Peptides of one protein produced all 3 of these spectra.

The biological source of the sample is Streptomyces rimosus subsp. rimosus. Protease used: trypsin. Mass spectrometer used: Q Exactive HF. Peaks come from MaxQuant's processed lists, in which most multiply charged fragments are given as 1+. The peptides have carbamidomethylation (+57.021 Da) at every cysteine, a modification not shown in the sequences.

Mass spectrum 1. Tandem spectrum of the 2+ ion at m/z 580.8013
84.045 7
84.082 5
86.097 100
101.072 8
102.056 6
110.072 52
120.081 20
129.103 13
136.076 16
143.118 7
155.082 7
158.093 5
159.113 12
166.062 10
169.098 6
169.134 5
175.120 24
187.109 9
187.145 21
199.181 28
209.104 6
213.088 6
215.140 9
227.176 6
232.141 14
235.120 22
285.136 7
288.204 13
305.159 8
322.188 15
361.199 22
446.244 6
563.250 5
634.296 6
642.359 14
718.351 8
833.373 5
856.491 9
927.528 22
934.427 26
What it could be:
  LITDLEDWR [0.99]
Fragment ions: [(84.045, "imm(E-H2O)"), (86.097, "imm(L/I)"), (102.056, "imm(E)"), (158.093, "y1-NH3+"), (175.120, "y1+"), (199.181, "a2+"), (227.176, "b2+"), (361.199, "y2+"), (718.351, "y5+"), (833.373, "y6+"), (934.427, "y7+")]

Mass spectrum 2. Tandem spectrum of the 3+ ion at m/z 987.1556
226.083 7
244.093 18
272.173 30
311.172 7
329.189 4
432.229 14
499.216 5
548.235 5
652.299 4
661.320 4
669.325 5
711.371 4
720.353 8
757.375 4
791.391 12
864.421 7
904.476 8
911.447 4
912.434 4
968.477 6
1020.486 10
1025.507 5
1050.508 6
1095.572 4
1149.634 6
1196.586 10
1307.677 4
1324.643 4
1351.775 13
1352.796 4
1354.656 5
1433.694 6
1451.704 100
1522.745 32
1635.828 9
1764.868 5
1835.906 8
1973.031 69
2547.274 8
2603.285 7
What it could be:
  ENIGPGTGADIVAEIAPGTYEIACKPGMK [0.99]
Fragment ions: [(226.083, "b2-H2O+"), (244.093, "b2+"), (432.229, "y4+"), (499.216, "internal PGTGAD"), (548.235, "internal PGTYE"), (652.299, "b7-NH3+"), (661.320, "internal PGTYEI"), (669.325, "b7+"), (720.353, "y6+"), (791.391, "y7+"), (904.476, "y8+"), (1196.586, "y10+"), (1324.643, "b14+"), (1354.656, "y12+"), (1433.694, "y13-H2O+"), (1451.704, "y13+"), (1522.745, "y14+"), (1635.828, "y15+"), (1764.868, "y16+"), (1835.906, "y17+"), (2603.285, "y26+")]

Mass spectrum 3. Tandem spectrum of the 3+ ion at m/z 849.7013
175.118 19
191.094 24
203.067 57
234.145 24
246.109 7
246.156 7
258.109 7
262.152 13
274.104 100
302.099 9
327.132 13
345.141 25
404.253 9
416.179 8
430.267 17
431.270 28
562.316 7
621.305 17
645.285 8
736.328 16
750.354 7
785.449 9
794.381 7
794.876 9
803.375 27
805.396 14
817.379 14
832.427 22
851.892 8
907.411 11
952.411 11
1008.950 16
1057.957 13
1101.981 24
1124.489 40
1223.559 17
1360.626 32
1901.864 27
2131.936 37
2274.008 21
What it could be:
  SDAAADDAQDGAVHVTATDDGCAVSK [0.99]
Fragment ions: [(203.067, "b2+"), (234.145, "y2+"), (246.109, "a3+"), (258.109, "internal DAA"), (274.104, "b3+"), (302.099, "internal ADD"), (327.132, "b4-H2O+"), (345.141, "b4+"), (404.253, "y4+"), (416.179, "b5+"), (621.305, "y6+"), (736.328, "y7+"), (794.381, "y16++"), (794.876, "y16++ M+1"), (851.892, "y17++"), (907.411, "y18-NH3++"), (952.411, "y9+"), (1008.950, "y20++"), (1057.957, "y21-NH3++"), (1101.981, "y22++"), (1124.489, "y11+"), (1223.559, "y12+"), (1360.626, "y13+"), (1901.864, "y19+"), (2131.936, "y21+"), (2274.008, "y23+")]

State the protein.
Efem/EfeO family lipoprotein (SRIMR7_29560, A0ABY3Z8D0).

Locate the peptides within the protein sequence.
SDAAADDAQDGAVHVTATDDGCAVSK (28-53), ENIGPGTGADIVAEIAPGTYEIACKPGMK (89-117), LITDLEDWR (245-253).

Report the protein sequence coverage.
Together they cover 64 out of 385 residues (17%).